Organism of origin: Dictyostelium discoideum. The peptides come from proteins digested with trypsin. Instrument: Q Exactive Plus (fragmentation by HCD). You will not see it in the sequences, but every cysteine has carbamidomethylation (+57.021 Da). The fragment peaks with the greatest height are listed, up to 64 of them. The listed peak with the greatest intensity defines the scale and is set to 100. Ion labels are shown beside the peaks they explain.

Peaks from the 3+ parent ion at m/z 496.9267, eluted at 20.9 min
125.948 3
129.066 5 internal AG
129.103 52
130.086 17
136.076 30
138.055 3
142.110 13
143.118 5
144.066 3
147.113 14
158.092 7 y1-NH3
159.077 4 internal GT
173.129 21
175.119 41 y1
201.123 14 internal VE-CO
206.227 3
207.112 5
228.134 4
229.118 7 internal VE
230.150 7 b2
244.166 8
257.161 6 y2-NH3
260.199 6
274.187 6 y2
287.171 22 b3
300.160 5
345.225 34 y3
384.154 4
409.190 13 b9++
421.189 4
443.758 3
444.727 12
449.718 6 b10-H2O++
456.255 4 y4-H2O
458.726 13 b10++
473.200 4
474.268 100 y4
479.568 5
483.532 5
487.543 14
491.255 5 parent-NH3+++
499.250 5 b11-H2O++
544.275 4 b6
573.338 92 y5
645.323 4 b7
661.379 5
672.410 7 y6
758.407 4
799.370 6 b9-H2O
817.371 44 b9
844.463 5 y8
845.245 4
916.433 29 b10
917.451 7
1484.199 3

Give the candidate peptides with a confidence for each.
TKGEAGTGDVVEAVR
How sure: high

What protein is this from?
Probable pyridoxal 5'-phosphate synthase subunit pdx1 (pdx1, Q54J47), residues 157 to 171.

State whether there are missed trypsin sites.
The sequence shows 1: after K2.